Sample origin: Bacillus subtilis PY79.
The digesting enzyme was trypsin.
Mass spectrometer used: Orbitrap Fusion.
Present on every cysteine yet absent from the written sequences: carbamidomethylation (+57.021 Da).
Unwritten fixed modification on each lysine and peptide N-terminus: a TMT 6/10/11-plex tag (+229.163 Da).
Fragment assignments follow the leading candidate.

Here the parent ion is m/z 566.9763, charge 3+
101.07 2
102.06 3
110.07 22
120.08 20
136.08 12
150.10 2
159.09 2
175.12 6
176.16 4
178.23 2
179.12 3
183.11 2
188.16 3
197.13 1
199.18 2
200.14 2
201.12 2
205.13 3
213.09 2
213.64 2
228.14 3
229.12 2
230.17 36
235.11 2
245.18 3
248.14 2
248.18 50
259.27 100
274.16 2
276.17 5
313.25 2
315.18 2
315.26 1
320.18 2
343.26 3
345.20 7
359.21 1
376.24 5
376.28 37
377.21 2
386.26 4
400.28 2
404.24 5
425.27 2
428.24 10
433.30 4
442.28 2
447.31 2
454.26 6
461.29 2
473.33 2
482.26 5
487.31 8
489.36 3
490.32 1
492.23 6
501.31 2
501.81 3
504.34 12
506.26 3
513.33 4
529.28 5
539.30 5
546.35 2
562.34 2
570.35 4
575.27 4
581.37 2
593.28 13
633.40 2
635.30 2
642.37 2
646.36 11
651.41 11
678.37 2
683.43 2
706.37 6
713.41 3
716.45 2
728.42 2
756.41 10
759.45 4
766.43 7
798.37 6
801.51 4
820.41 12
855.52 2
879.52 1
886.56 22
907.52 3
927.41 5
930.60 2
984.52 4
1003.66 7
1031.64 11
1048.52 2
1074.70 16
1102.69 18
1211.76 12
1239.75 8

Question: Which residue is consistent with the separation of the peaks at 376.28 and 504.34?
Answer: The gap comes to 128.06. The residue that fits is glutamine (Q), residue mass 128.06.

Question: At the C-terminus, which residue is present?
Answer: Lysine [K].

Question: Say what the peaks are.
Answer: {"y1 +K": 376.28, "y2 +Q": 504.34, "y3 +F": 651.41, "y4 +D": 766.43, "y5 +I": 879.52, "b1 +M(+15.99)": 377.21, "b2 +N(+0.98)": 492.23, "b3 +T": 593.28, "b4 +L": 706.37, "b5 +N": 820.41, "b7 +ID": 1048.52, "y2-NH3": 487.31, "y3-H2O": 633.40, "b2-CH4SO": 428.24, "b3-CH4SO": 529.28, "b3-H2O": 575.27, "b4-CH4SO": 642.37, "b5-CH4SO": 756.41, "b7-CH4SO": 984.52, "a4": 678.37, "Imm-Q": 101.07, "Imm-F": 120.08, "tag ion": 230.17}

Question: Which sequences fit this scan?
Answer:
  M(+15.99)N(+0.98)TLNIDFQK [firm]

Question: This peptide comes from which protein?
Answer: Uncharacterized isochorismatase family protein YwoC (ywoC, P94573), residues 2 to 11.

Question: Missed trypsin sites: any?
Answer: It has none.